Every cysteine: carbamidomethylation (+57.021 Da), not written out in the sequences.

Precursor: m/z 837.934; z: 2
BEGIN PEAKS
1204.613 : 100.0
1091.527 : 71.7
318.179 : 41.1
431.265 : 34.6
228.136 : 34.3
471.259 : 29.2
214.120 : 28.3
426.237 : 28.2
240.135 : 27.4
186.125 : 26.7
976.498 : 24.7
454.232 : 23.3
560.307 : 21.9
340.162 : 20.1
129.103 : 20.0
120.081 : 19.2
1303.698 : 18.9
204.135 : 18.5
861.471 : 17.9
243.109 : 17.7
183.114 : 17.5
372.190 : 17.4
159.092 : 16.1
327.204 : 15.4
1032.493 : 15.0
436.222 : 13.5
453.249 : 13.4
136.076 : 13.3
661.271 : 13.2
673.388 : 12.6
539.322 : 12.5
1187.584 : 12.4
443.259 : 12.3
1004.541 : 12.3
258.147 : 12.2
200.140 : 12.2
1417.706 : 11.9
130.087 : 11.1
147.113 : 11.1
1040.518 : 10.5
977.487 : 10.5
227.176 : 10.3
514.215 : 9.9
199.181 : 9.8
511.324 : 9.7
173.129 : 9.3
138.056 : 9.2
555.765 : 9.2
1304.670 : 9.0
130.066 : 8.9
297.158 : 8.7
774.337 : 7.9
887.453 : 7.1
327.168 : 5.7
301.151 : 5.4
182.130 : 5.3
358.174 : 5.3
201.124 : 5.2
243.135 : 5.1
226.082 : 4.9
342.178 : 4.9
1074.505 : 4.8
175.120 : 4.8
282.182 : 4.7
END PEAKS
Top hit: GSINVIDDSTLEINGK
Assignment confidence: secure, 99%
PTMs: none; Calculated mass: 1673.8472 Da; Intensity explained: 67%; Backbone bonds with an ion: 12 of 15; Stretches of unproven order: G1-I3, S9-T10
Peak labels:
1204.613: y11+
1091.527: y10+
318.179: y3+
431.265: y4+
228.136: int. IN
471.259: b5+
214.120: int. NV
240.135: b3-H2O+
186.125: y2-H2O+
976.498: y9+
454.232: b5-NH3+
560.307: y5+
129.103: y1-H2O+
1303.698: y12+
204.135: y2+
861.471: y8+
183.114: int. SI-H2O
372.190: b4+
327.204: int. INV
453.249: b5-H2O+
673.388: y6+
1187.584: y11-NH3+
258.147: b3+
200.140: int. IN-CO
1417.706: y13+
130.087: y1-NH3+
147.113: y1+
173.129: int. SI-CO
301.151: y3-NH3+
201.124: int. SI
243.135: int. LE
1074.505: y10-NH3+

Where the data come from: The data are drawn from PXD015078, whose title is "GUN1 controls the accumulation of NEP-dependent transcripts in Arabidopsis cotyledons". The specimen is from Arabidopsis thaliana. Experimental condition: strain: Col-0; genotype: wild type; material: seedlings (cotyledons); treatment: none (no lincomycin); time: 6 days after sowing; extract: soluble protein fraction. Protease: trypsin. Run on Q Exactive.